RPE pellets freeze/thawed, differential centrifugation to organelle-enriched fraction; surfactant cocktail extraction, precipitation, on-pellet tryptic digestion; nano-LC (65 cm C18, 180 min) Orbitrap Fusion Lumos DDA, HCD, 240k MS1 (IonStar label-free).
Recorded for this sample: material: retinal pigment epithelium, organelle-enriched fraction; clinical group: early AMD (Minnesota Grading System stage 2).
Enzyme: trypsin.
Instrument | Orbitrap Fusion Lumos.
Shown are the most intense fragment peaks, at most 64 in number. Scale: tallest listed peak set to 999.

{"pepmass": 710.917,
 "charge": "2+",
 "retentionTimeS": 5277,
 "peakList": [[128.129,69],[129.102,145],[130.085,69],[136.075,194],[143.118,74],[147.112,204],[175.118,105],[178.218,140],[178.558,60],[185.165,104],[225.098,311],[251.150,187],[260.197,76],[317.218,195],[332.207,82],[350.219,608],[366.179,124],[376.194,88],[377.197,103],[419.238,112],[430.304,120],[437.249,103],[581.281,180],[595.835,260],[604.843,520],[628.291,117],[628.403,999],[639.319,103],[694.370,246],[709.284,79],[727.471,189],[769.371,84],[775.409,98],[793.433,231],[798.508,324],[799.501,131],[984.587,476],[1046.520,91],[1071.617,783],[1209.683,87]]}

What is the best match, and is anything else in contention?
{"VLHSWAVPTLGLK": "99%"}

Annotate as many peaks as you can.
[(147.112, "y1"), (260.197, "y2"), (317.218, "y3"), (430.304, "y4"), (628.403, "y6"), (727.471, "y7"), (798.508, "y8"), (984.587, "y9"), (1071.617, "y10"), (604.843, "y11++"), (350.219, "b3"), (437.249, "b4"), (694.370, "b6"), (793.433, "b7"), (129.102, "y1-H2O"), (130.085, "y1-NH3"), (595.835, "y11-H2O++"), (332.207, "b3-H2O"), (419.238, "b4-H2O"), (185.165, "a2"), (225.098, "internal HS"), (251.150, "internal LH")]

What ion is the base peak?
The peak at m/z 628.403 is assigned to y6, which represents the last 6 residues (PTLGLK), charge 1+.